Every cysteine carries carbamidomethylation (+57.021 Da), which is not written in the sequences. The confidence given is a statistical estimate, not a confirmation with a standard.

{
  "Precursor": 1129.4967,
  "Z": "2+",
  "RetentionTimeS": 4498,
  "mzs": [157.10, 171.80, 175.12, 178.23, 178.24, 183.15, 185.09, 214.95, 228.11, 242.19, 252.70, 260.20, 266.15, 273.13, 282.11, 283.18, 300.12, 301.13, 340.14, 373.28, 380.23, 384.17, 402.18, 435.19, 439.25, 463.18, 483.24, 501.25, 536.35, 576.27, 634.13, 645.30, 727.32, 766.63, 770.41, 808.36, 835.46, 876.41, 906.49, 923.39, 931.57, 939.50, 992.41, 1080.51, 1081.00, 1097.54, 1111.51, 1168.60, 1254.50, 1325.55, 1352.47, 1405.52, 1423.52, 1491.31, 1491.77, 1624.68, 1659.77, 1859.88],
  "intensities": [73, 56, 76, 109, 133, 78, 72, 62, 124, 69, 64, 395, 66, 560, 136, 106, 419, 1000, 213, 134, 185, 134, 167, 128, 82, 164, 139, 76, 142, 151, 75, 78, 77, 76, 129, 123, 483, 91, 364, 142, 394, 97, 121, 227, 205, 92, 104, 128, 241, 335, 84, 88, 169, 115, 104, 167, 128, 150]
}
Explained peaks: y2+ +IK 260.20; y3+ +I 373.28; y4+ +Y 536.35; y7+ +PSD 835.46; y8+ +A 906.49; y10+ +FD 1168.60; b2+ +HY 301.13; b3+ +T 402.18; b4+ +V 501.25; b6+ +GS 645.30; b7+ +Y 808.36; b8+ +D 923.39; b11+ +S[Phospho]FD 1352.47; b12+ +A 1423.52; y2-H2O+ 242.19; y15-H3PO4+ 1659.77; y17-H3PO4+ 1859.88; b3-H2O+ 384.17; b4-H2O+ 483.24; b9-H3PO4+ 992.41; b11-H3PO4+ 1254.50; b12-H3PO4+ 1325.55; b12-H2O+ 1405.52; a2+ 273.13; prec-H3PO4++ 1080.51; int. VG 157.10; int. PS 185.09; int. PSD-H2O 282.11; int. PSD 300.12; int. PSDY 463.18; int. PSDYI 576.27
Shortlist:
1) HYTVGSYDS[Phospho]FDAPSDYIIK [90%]
Modified residues: phosphorylation on S9
Formula: C100H141N22O36P
Calculated mass: 2256.9616 Da
From protein: SH3 and multiple ankyrin repeat domains protein 1 (Shank1, D3YZU5)

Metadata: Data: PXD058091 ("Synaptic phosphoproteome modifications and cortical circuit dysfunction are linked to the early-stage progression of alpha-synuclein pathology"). The origin of the sample is Mus musculus. Cortex homogenized in ammonium bicarbonate with inhibitors, acetone precipitated, reduced/alkylated (iodoethanol), barocycler trypsin digestion, C18 desalting, PolyMAC phosphopeptide enrichment; nanoLC C18 160-min gradient, Orbitrap Fusion Lumos DDA HCD. Experimental condition: strain: C57; material: sensorimotor cortex homogenate; treatment: alpha-synuclein preformed fibrils; time: 3 months post-injection; extract: phosphopeptide enrichment (PolyMAC). Digestion: trypsin. Instrument used: Orbitrap Fusion Lumos. Fragmentation used: HCD.